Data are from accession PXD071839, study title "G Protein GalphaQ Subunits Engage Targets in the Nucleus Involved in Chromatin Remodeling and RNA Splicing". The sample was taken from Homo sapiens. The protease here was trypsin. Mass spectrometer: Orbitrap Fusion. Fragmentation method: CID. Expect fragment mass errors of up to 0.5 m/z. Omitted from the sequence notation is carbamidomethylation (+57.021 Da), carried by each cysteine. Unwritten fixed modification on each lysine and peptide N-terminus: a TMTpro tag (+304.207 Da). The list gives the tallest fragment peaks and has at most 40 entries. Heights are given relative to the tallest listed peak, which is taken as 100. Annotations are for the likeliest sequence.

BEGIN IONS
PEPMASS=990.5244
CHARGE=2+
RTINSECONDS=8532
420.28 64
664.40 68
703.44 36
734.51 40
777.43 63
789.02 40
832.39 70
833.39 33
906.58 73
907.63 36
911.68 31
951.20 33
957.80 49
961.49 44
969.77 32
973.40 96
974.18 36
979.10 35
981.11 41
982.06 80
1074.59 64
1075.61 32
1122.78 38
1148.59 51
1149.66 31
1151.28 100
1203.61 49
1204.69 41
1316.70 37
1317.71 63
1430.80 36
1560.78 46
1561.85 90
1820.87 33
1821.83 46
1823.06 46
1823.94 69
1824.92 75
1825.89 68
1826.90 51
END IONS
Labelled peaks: 420.28 b1, 664.40 b3, 703.44 y6, 777.43 b4, 832.39 y7, 833.39 y7 M+1, 906.58 b5, 907.63 b5 M+1, 961.49 y8, 1074.59 y9, 1075.61 y9 M+1, 1148.59 b7, 1149.66 b7 M+1, 1203.61 y10, 1204.69 y10 M+1, 1316.70 y11, 1560.78 y13
Sequence: DMLLELEEQLAESR
Assignment confidence: high
Backbone bonds with an ion: 7 of 13 | Order taken from the database: M2-L3, Q9-R14